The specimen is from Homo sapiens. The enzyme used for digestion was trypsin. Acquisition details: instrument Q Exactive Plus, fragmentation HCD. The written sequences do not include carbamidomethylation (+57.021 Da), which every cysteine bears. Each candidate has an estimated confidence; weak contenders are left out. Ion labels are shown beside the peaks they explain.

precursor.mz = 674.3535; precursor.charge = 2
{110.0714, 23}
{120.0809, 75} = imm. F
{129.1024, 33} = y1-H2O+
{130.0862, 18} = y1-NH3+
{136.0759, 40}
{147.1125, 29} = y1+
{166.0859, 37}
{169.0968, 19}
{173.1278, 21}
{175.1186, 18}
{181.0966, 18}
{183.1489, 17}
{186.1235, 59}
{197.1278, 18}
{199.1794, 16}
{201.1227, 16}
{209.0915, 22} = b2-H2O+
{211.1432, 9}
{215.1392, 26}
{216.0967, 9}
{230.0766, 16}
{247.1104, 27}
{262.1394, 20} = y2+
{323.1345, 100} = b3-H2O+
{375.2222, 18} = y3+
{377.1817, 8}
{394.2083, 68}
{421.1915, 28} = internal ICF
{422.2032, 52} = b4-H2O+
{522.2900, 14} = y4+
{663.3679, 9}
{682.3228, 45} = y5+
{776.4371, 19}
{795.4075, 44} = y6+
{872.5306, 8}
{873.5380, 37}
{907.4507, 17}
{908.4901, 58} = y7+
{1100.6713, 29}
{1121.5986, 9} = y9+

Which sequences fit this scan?
EPNVLICFIDK (99%)

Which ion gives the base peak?
Peak m/z 323.1345 -> b3-H2O+: the first 3 residues (EPN), charge 1+ after loss of water.

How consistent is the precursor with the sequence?
That is an error of +1.5 ppm, since the calculated m/z is 674.3525.